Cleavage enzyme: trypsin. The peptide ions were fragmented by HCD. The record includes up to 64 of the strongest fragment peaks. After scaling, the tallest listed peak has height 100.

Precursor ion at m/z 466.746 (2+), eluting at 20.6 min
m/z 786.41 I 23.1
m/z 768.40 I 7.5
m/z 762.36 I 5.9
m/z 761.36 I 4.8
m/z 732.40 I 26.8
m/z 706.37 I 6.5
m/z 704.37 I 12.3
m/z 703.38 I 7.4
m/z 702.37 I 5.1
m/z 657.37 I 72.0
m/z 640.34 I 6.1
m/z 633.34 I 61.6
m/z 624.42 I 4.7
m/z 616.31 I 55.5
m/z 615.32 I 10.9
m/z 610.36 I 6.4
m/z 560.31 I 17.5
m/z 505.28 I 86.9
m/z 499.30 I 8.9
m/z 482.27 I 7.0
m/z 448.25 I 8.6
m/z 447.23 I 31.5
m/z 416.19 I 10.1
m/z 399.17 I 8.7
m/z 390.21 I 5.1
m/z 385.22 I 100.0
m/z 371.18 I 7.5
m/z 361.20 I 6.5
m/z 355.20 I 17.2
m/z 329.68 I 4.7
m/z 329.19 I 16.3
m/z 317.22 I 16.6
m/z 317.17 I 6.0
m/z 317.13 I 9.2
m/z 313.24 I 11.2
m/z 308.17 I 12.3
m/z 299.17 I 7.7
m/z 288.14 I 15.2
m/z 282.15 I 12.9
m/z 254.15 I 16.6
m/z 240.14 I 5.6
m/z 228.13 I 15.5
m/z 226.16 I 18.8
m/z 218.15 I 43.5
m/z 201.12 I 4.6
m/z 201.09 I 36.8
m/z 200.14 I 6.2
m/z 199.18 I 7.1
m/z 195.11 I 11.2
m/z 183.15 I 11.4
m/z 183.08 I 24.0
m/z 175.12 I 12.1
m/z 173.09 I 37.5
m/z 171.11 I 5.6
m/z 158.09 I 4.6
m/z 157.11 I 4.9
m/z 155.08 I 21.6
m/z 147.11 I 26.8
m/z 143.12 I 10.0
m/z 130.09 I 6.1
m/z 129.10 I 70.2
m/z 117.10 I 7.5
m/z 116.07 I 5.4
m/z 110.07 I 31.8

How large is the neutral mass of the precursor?
Neutral mass: 931.477 Da; formula: (m/z − 1.00728) × 2.

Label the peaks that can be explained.
129.10 -> y1-18; 130.09 -> y1-17; 143.12 -> internal AV-28; 147.11 -> y1; 171.11 -> internal AV; 173.09 -> a2; 183.08 -> b2-18; 200.14 -> y2-18; 201.09 -> b2; 201.12 -> y2-17; 218.15 -> y2; 228.13 -> internal VQ; 282.15 -> b3-18; 288.14 -> internal GMV; 317.13 -> internal QGM; 317.17 -> y6^2; 317.22 -> y3; 448.25 -> y4; 505.28 -> y5; 616.31 -> y6-17; 633.34 -> y6; 732.40 -> y7; 786.41 -> y8-17

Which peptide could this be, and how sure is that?
EAVQGMVAK
Estimated confidence: very high
Likely also present: RLDPKEPLGSQR/3 at m/z 465.93, with 175.12 -> y1; 385.22 -> b3; 390.21 -> y3; 447.23 -> y4; 482.27 -> b4; 560.31 -> y5; 610.36 -> b5; 657.37 -> y6